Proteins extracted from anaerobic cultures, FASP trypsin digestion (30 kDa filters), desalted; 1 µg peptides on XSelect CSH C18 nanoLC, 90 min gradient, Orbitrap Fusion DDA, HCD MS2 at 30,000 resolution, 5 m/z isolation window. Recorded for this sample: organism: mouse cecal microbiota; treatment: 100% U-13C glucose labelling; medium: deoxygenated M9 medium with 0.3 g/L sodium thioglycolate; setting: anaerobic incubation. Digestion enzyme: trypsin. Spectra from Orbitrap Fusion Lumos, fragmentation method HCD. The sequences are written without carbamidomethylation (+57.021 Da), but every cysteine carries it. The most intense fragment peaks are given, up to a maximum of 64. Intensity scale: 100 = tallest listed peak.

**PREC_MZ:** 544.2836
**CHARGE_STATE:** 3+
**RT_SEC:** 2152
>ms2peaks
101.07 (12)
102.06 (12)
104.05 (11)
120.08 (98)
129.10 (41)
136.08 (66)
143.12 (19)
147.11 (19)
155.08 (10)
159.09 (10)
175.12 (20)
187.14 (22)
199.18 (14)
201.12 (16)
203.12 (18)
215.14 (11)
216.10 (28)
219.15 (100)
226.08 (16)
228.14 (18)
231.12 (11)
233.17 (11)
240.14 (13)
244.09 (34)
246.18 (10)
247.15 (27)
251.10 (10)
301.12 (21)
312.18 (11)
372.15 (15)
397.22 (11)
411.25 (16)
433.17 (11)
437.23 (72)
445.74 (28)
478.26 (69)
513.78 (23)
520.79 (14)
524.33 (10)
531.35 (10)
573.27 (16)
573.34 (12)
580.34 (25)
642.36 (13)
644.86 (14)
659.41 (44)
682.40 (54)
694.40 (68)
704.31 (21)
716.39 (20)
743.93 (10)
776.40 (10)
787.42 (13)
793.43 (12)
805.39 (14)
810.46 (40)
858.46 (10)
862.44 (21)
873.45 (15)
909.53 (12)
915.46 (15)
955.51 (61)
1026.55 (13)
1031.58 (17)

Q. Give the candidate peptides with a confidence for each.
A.
#1 QADYIMVQGTIVHR (99%)

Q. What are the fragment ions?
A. 101.07 (a1), 104.05 (imm(M)), 136.08 (imm(Y)), 175.12 (y1), 312.18 (y2), 397.22 (y7-NH3++), 411.25 (y3), 520.79 (y9++), 524.33 (y4), 573.27 (b5-H2O), 682.40 (y6), 704.31 (b6-H2O), 793.43 (y7-NH3), 810.46 (y7), 909.53 (y8)
Probably mixed in: NEGAVMAPAAGLHFSR, charge 3, m/z 543.27; its peaks: 244.09 (b2), 301.12 (b3), 372.15 (b4), 716.39 (y6), 787.42 (y7), 858.46 (y8), 955.51 (y9), 1026.55 (y10)